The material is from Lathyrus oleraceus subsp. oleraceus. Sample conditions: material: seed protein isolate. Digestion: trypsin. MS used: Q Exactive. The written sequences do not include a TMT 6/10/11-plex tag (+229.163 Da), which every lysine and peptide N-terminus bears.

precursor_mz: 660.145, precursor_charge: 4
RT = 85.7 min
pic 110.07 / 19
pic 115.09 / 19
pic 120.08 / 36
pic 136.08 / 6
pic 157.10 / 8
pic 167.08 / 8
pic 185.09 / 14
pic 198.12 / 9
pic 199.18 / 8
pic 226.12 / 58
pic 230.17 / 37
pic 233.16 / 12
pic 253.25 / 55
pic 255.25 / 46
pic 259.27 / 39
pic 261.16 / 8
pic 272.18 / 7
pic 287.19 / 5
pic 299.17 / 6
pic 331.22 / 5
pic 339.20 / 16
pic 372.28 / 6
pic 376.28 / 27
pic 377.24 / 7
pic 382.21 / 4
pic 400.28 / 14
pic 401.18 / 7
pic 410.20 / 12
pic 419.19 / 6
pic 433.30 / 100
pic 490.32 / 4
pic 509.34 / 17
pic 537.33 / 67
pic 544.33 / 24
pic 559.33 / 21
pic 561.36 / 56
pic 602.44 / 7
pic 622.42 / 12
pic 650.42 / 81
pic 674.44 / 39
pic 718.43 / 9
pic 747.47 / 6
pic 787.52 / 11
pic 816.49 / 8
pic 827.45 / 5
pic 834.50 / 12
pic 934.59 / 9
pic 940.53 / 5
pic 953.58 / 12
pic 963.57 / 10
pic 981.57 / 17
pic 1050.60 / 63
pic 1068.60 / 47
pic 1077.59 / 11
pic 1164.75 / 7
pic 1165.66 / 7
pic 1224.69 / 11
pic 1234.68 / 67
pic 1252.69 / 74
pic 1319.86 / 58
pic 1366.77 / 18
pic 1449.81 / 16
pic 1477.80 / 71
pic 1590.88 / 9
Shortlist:
* GLHLPSFSPSPQLIFIIQGK	high
Mods: only the fixed ones
Chemical formula: C120[13C]8H203N27[15N]2O30
Theoretical neutral mass: 2636.5460 Da
Explained intensity: 77%
Bond coverage: 18 of 19
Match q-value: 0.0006
Observed mass: 2636.551 Da
Termini: one end was not made by the enzyme
Order not shown by the fragments: P11-Q12
Matched peaks:
y2	433.30
b4	650.42
b10	1252.69
b12	1477.80
b3	537.33
b10-H2O	1234.68
b8-H2O	1050.60
internal PQ	226.12
y3	561.36
b8	1068.60
y4	674.44
tag ion	230.17
immonium F	120.08
y1	376.28
y3-NH3	544.33
immonium H	110.07
b7	981.57
a3	509.34
internal PQL	339.20
a12	1449.81
b2	400.28
internal PS	185.09
b6	834.50
internal IF-CO	233.16
internal PSPQ	410.20
a4	622.42
a7	953.58
y5	787.52
a10	1224.69
b7-H2O	963.57
y6	934.59
b13	1590.88
internal PQ-CO	198.12
internal IF	261.16
internal PS-H2O	167.08
b6-H2O	816.49
internal PS-CO	157.10
b9	1165.66
b5	747.47
a2	372.28
internal PSFS	419.19
internal IQG	299.17
b1	287.19